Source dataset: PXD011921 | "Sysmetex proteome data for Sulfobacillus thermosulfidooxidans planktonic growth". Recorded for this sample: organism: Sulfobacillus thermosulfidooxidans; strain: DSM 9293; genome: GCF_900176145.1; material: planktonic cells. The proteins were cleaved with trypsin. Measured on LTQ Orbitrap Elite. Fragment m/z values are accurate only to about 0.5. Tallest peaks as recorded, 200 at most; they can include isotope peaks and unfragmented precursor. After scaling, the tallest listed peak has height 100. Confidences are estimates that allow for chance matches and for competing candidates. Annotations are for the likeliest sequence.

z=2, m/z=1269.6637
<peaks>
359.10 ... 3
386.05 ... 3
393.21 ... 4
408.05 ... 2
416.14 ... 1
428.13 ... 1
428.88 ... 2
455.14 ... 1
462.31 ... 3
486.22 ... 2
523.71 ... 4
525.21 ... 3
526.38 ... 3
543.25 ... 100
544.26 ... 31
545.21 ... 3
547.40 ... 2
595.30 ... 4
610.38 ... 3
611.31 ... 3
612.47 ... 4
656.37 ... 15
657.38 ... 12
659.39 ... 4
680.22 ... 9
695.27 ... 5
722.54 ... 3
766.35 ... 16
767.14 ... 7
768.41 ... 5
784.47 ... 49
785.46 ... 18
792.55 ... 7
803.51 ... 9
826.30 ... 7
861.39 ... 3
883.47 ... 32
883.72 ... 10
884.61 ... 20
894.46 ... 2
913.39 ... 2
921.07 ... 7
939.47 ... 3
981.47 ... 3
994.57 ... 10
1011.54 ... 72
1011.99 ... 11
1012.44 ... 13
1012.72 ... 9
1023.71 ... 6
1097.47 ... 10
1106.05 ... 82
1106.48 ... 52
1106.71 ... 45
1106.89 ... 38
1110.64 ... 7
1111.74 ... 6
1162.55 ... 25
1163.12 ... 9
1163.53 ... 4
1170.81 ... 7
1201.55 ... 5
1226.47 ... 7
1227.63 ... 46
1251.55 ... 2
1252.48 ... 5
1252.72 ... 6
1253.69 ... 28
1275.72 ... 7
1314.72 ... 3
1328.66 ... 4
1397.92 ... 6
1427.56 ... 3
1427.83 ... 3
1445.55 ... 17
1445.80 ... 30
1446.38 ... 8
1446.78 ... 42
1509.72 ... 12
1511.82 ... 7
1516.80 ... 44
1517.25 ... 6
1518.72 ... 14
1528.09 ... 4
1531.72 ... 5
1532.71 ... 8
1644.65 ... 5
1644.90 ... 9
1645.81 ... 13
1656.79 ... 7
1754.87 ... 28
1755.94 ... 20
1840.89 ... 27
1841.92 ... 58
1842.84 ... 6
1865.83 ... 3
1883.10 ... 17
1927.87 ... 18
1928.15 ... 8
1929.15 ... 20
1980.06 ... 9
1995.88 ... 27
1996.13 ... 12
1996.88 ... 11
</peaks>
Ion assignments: 359.10 (y3 +PSR), 543.25 (y5 +PS), 656.37 (y6 +I), 784.47 (y7 +Q), 883.47 (y8 +V), 1011.54 (y9 +Q), 1110.64 (y10 +V), 1445.80 (y13 +GDY), 1516.80 (y14 +A), 1644.90 (y15 +Q), 1840.89 (y17 +PV), 921.07 (y17++), 1927.87 (y18 +S), 1106.05 (y21++ +PAD), 1162.55 (y22++ +L), 611.31 (b6), 894.46 (b9 +SPV), 1754.87 (b17), 1883.10 (b18 +Q), 1995.88 (b19 +I), 428.13 (y4-H2O), 525.21 (y5-H2O), 526.38 (y5-NH3), 766.35 (y7-H2O), 1427.83 (y13-H2O), 680.22 (b7-H2O), 1509.72 (b15-H2O), 1865.83 (b18-NH3), 994.57 (a10 or y9-NH3), 544.26 (y5 iso1), 785.46 (y7 iso1), 1111.74 (y10 iso1), 1755.94 (b17 iso1)
Match: LTLPADSPVQAGDYVQVQIPSPSR, probability 0.99
Modified residues: none
Elemental formula: C112H180N30O37
Calculated mass: 2537.3126 Da
Error: +0.1 ppm
Explained intensity: 50%
Backbone bonds with an ion: 14 of 23
Order not shown by the fragments: L1-T2, P4-D6, P8-V9, G12-Y14, P20-S21, P22-R24